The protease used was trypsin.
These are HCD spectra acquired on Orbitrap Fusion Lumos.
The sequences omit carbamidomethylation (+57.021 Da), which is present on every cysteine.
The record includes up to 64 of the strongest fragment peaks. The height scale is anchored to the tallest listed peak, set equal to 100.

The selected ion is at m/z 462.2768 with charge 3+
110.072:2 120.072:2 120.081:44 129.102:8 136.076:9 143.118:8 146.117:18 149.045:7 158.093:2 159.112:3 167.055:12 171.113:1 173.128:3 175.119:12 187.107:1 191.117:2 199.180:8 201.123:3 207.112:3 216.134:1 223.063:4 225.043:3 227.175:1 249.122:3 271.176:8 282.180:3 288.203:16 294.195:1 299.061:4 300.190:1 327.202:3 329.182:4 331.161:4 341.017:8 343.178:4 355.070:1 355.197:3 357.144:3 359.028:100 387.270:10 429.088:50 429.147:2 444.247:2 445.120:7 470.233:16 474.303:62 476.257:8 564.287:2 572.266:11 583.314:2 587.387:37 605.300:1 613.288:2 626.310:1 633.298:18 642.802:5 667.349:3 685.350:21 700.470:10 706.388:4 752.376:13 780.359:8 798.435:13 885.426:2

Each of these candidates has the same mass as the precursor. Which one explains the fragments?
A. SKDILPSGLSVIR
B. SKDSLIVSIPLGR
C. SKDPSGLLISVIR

Option: C; peptide: SKDPSGLLISVIR.

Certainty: confident, 99%
Identified fragments: {"158.093": "y1-NH3", "175.119": "y1", "216.134": "b2", "249.122": "b5-H2O++", "271.176": "y2-NH3", "282.180": "internal-ISV-H2O", "288.203": "y2", "294.195": "y5++", "300.190": "internal-ISV", "331.161": "b3", "343.178": "b7++", "355.197": "internal-PSGL", "387.270": "y3", "474.303": "y4", "572.266": "b6", "587.387": "y5", "685.350": "b7", "700.470": "y6", "798.435": "b8"}